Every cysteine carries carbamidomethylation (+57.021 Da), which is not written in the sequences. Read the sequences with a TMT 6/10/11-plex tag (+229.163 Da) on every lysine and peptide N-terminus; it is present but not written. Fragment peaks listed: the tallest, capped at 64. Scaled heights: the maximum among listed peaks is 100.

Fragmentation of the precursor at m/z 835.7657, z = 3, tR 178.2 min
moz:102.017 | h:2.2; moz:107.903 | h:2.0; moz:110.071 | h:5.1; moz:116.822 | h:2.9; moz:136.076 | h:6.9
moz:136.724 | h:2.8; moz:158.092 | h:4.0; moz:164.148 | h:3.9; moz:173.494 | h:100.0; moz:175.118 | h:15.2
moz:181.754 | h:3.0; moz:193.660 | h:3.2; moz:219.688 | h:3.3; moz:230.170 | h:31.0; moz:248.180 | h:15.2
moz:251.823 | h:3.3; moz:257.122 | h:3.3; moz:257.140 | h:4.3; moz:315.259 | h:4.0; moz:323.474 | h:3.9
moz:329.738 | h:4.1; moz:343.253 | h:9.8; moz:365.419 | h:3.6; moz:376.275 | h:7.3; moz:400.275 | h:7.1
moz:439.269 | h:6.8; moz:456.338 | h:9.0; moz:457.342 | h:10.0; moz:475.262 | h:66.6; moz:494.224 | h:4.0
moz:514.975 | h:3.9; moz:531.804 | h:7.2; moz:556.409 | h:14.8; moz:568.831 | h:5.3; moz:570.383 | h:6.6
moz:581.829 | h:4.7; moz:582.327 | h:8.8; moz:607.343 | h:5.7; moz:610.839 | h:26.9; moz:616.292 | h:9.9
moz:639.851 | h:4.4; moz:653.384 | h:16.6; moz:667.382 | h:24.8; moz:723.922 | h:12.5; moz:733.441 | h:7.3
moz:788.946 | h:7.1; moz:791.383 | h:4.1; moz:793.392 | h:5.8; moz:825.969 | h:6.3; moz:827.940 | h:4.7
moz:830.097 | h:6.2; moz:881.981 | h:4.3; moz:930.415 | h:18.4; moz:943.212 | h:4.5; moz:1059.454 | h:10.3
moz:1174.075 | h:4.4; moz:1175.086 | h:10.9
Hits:
1. SKCDITGLLEGQEYMFR - 99%
Modified residues: only the fixed ones
Precursor error: -2.2 ppm
Intensity explained: 42%
Order not fixed by the main ion series: S1-D4, G11-E13, Y14-F16
What each peak is: 136.076 immonium Y; 158.092 y1-NH3; 175.118 y1; 230.170 tag ion; 475.262 b4++; 531.804 b5++; 582.327 b6++; 610.839 b7++; 616.292 y4; 667.382 b8++; 723.922 b9++; 830.097 p-NH3+++; 930.415 y7; 1059.454 y8

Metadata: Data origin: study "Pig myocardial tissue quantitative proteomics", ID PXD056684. In terms of species, the sample is from Sus scrofa domesticus. The study asks how low cumulative doses of doxorubicin affect the myocardium of pigs with pre-existing left ventricular pressure overload from aortic banding. Sixteen pigs were split into control, doxorubicin, banding and banding plus doxorubicin groups, and the heart tissue was analysed by TMT10plex quantitative proteomics, with groups mixed within each multiplex run. Recorded for this sample: strain: Large White; material: myocardial tissue. Protein cleavage by trypsin. Note that the data were acquired on Orbitrap Fusion with HCD fragmentation.